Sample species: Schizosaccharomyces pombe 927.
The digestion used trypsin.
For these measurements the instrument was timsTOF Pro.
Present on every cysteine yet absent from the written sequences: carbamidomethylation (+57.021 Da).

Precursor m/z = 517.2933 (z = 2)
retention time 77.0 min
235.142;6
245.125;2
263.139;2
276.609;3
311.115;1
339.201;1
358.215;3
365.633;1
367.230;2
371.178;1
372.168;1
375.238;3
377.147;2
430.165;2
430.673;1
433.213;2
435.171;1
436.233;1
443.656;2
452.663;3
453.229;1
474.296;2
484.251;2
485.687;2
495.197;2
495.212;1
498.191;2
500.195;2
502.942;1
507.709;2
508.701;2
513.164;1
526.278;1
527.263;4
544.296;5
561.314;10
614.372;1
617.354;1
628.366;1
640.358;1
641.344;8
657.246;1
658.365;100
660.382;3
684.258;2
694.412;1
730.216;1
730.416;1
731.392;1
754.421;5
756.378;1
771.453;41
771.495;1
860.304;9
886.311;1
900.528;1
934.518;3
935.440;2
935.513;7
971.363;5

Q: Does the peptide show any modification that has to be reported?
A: No modifications to list.

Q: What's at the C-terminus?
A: Arginine, i.e. R.

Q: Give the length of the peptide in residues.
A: Residues: 8.

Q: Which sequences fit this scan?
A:
1) VYIPWSIR, 99%

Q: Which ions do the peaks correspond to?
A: 235.142 is a2, 245.125 is b2-H2O, 263.139 is b2, 358.215 is b3-H2O, 375.238 is y3, 544.296 is y4-NH3, 561.314 is y4, 640.358 is y5-H2O, 641.344 is b5-H2O, 658.365 is y5, 754.421 is y6-NH3, 771.453 is y6, 934.518 is y7

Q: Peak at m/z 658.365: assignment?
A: The signal at m/z 658.365 is annotated y5: the last 5 residues (PWSIR), charge 1+.